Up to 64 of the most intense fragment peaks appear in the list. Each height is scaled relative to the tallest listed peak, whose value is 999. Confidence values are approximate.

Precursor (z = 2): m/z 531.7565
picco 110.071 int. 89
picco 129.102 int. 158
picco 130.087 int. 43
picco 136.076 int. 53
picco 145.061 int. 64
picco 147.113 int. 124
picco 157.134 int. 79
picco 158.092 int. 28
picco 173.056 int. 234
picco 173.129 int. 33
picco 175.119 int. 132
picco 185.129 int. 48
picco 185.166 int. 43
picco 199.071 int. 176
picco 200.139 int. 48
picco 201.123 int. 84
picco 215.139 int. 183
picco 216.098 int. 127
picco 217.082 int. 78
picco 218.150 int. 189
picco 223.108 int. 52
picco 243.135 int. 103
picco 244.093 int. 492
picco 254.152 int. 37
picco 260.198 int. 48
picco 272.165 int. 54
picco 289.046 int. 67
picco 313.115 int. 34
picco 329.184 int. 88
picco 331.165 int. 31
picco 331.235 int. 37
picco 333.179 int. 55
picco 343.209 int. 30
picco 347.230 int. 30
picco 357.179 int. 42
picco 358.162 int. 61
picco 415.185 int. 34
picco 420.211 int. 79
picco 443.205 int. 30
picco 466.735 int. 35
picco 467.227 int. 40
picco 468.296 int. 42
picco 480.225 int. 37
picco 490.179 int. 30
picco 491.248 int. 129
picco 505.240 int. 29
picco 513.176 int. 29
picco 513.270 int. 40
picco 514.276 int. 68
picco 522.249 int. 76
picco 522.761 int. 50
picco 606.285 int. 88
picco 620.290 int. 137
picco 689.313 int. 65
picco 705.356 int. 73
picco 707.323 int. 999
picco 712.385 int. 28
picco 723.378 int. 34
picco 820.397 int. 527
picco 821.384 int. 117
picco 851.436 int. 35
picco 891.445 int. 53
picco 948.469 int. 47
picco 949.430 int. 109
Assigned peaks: {"y1": 175.119, "y4": 505.240, "y5": 606.285, "y6": 705.356, "y8": 949.430, "b2": 243.135, "b3": 358.162, "y1-NH3": 158.092, "a2": 215.139, "precursor-H2O 2+": 522.761}
Assignment: IEDVTNTDR
Est. probability: 0.90
Modifications: none | Chemical formula: C42H71N13O19 | Theoretical neutral mass: 1061.4989 Da | Error: -0.4 ppm | Matched intensity: 14% | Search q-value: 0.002 | Protein: LD38375p (Dmel\CG7728, Q9VVC9) | Position in protein: 266-274 | Stretches of unproven order: N6-D8

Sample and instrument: Organism of origin: Drosophila melanogaster. Sample conditions: strain: Schneider 2 (S2) cells; material: cultured cells; medium: Sf-900II serum-free medium. The enzyme used for digestion was trypsin.